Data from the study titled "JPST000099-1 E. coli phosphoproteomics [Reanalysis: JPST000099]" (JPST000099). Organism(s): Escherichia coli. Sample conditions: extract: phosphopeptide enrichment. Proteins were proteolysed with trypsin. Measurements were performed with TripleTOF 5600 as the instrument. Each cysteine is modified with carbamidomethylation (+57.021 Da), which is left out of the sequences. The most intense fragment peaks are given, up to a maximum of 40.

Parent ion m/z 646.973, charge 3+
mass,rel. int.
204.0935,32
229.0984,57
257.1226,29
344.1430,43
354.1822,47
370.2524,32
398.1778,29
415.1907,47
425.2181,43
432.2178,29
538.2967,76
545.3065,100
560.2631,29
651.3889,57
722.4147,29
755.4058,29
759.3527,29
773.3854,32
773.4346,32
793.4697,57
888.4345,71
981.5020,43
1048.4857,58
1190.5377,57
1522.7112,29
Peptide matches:
1. S(+79.97)VANAIIAACDEVLNNGK - 99%
Modifications: phosphorylation on S1 | Explained intensity: 72% | Cleavages seen: 6 of 17 | Taxon: Escherichia coli | Precursor neutral mass: 1937.897 Da
Peaks accounted for: 257.1226 int. ANA, 344.1430 int. DEV, 354.1822 b4-98, 415.1907 y4-17, 425.2181 b5-98, 432.2178 y4, 538.2967 b6-98, 545.3065 y5, 560.2631 y10(2+), 651.3889 b7-98, 722.4147 b8-98, 755.4058 y7-18, 793.4697 b9-98, 888.4345 y8, 1048.4857 y9, 1190.5377 y11